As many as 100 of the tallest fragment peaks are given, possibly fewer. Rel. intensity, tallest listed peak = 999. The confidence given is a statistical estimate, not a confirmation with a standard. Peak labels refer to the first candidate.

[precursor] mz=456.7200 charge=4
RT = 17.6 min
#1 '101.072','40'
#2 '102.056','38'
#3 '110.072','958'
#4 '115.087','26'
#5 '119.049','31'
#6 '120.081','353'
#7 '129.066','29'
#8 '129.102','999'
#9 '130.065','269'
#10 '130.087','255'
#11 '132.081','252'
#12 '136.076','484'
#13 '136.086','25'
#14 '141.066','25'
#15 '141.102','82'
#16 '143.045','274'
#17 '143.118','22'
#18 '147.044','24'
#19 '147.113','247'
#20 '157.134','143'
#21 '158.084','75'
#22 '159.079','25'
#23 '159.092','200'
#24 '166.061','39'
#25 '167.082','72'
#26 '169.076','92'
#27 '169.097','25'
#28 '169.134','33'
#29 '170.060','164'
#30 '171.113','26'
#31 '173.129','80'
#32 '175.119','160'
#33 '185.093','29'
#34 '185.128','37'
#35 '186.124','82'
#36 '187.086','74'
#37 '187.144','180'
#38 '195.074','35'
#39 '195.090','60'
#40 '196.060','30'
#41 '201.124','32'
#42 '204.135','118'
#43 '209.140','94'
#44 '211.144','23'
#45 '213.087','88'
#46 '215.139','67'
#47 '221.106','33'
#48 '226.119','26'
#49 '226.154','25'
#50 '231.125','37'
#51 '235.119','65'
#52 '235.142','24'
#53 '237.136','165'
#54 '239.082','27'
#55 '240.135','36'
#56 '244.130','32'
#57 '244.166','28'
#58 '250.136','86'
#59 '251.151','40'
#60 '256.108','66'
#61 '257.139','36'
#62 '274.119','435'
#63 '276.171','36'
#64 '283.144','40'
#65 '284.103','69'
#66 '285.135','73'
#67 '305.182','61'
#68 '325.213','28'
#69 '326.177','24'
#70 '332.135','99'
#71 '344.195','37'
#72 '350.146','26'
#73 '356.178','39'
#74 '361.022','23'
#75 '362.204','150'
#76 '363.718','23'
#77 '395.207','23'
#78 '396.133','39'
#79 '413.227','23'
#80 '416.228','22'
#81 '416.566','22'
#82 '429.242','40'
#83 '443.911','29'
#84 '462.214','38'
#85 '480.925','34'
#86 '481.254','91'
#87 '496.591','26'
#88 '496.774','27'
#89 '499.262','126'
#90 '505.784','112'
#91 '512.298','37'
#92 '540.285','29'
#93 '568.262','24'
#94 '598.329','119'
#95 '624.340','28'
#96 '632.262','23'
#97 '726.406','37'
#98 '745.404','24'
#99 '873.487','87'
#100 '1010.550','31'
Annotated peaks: y1 at 147.113 | y2 at 204.135 | y3 at 305.182 | y4 at 362.204 | y5 at 499.262 | y5 2+ at 250.136 | y6 at 598.329 | y7 2+ at 363.718 | y8 at 873.487 | y9 at 1010.550 | y9 2+ at 505.784 | y11 3+ at 416.228 | y1-H2O at 129.102 | y1-NH3 at 130.087 | y2-H2O at 186.124 | y4-H2O at 344.195 | y5-H2O at 481.254 | y9-H2O 2+ at 496.774 | b2-H2O at 284.103 | a2 at 274.119 | int VHGT at 395.207 | int HFK at 413.227 | int VHFK at 512.298 | E immonium at 102.056 | H immonium at 110.072 | F immonium at 120.081 | W immonium at 159.092 | y11 3+ isotope at 416.566
Suggested sequence: DWEM[+15.9949]HVHFKVHGTGK
Match confidence: secure, 98%
Formula: C82H118N24O22S; Calculated monoisotopic mass: 1822.8573 Da; Cleavages seen: 10 of 14; From protein: Vesicular integral-membrane protein VIP36 (LMAN2, Q12907); Neutral mass: 1822.851 Da

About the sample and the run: The sample was obtained from Homo sapiens. The study profiles proteomes of primary human endothelial cells and fibroblasts activated with interleukin 1-beta, fractionated into secreted, cytoplasmic and nuclear proteins, to define cell type-specific inflammatory signatures. This dataset holds the cytoplasmic fraction of untreated (control) normal human dermal fibroblasts, with biological and technical replicates. Experimental condition: material: primary fibroblasts; treatment: untreated control; extract: cytoplasmic fraction; method: LC-MS/MS data-dependent, Q Exactive, label-free. Enzymatic digestion was performed using trypsin. Fragmentation mode: HCD.